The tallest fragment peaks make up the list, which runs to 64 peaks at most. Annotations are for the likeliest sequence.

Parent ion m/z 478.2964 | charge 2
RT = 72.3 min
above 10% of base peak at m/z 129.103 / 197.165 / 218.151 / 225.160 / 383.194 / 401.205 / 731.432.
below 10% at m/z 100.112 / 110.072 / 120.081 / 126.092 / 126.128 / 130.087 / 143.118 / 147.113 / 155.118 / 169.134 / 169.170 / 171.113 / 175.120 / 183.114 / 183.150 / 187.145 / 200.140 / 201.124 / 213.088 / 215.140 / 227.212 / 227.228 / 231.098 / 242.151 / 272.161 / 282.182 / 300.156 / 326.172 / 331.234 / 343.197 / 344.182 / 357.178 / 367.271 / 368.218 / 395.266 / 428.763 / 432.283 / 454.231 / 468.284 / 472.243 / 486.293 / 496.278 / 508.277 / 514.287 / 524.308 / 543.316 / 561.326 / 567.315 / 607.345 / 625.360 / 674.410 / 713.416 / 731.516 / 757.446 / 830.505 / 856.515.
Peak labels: 197.165 (a2), 731.432 (y7), 225.160 (b2), 401.205 (internal GLET), 218.151 (y2), 129.103 (y1-H2O), 282.182 (b3), 432.283 (y4), 147.113 (y1), 171.113 (internal GL), 143.118 (internal GL-CO), 300.156 (internal GLE), 331.234 (y3), 130.087 (y1-NH3), 561.326 (y5), 607.345 (b6-H2O), 395.266 (b4), 674.410 (y6), 213.088 (internal ET-H2O), 367.271 (a4), 344.182 (internal LET), 326.172 (internal LET-H2O), 200.140 (y2-H2O), 713.416 (y7-H2O), 187.145 (internal TI-CO), 231.098 (internal ET), 543.316 (y5-H2O), 524.308 (b5), 830.505 (y8), 625.360 (b6), 215.140 (internal TI), 272.161 (y5-H2O++), 126.092 (b1), 201.124 (y2-NH3)
ID: [+26.0157]-VVGLETIAK (likely)
Observed mass: 954.578 Da

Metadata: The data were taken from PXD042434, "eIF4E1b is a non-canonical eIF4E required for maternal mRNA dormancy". The specimen is from Danio rerio. The proteins underwent trypsin digestion. Fragmentation technique: HCD.